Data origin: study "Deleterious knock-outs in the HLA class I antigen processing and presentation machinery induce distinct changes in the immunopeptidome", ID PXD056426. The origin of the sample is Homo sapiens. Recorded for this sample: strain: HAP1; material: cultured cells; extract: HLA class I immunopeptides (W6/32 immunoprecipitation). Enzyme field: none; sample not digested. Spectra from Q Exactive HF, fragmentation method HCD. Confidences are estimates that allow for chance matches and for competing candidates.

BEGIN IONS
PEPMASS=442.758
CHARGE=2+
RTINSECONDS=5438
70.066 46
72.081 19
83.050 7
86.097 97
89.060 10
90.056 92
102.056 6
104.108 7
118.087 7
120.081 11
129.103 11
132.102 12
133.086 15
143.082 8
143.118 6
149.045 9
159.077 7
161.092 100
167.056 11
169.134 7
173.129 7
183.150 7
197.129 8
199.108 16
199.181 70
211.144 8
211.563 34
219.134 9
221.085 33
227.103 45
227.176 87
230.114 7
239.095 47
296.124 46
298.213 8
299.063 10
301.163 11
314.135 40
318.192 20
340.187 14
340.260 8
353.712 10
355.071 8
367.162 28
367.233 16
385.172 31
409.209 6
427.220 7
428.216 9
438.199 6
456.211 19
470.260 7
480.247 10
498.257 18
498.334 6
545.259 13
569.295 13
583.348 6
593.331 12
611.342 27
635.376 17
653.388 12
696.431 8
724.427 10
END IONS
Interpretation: LLLPESAAA (80%); LPESIIAAA (15%)
The evidence is split between these peptides.
Precursor neutral mass: 883.501 Da
Annotation (top candidate): imm(P) (70.066); imm(L/I) (86.097); y1 (90.056); imm(E) (102.056); y2-H2O (143.082); SA internal (159.077); y2 (161.092); LP-CO internal (183.150); PE-CO internal (199.108); a2 (199.181); LP internal (211.144); PE internal (227.103); b2 (227.176); SAA internal (230.114); PES-H2O internal (296.124); PES internal (314.135); LPE internal (340.187); b3 (340.260); PESA internal (385.172); LPES internal (427.220); PESAA internal (456.211); y6 (545.259); b6-H2O (635.376); b6 (653.388); a7 (696.431); b7 (724.427)